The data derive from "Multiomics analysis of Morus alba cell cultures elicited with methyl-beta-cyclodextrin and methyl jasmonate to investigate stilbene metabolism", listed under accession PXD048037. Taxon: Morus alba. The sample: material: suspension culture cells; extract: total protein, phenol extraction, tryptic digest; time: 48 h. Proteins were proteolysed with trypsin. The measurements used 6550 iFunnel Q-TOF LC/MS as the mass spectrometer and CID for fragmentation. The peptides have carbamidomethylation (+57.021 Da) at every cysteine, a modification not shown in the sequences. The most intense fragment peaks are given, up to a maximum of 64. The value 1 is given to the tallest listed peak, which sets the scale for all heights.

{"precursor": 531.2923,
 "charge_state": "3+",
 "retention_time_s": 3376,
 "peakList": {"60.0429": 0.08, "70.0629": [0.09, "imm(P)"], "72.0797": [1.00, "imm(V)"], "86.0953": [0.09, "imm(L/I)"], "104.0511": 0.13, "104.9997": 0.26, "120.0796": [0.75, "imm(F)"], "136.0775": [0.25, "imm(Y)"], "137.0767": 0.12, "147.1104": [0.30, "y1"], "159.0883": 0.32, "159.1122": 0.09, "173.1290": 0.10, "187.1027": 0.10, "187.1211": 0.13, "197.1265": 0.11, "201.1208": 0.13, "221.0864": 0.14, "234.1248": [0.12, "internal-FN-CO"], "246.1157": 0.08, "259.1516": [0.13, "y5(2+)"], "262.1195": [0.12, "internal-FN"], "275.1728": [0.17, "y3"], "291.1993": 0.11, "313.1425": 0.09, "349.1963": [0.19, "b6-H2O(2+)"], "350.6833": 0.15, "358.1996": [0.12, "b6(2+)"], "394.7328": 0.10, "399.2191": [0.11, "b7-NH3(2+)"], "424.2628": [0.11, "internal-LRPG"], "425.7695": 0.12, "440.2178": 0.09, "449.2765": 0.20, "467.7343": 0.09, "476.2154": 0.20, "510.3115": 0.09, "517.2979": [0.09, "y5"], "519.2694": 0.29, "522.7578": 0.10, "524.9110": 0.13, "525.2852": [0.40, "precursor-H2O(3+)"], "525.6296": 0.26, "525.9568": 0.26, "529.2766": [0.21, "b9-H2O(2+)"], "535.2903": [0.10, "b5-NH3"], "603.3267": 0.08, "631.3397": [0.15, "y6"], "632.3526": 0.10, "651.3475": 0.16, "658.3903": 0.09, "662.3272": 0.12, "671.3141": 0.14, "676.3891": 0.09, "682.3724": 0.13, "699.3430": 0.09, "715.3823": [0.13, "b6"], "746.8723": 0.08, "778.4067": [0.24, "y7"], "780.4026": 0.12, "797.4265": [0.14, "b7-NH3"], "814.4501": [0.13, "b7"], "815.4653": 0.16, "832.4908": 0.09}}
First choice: QLRPGYVFNIEAGK
Certainty: 90%
Chemical formula: C73H114N20O20 | Calculated monoisotopic mass: 1590.8518 Da | Bond coverage: 6 of 13 | Protein match: Protein TOC75-3 (L484_025292, W9S4Z7) | Protein positions: 405-418 | Observed mass: 1590.855 Da | Order taken from the database: Q1-Y6, I10-E11, A12-G13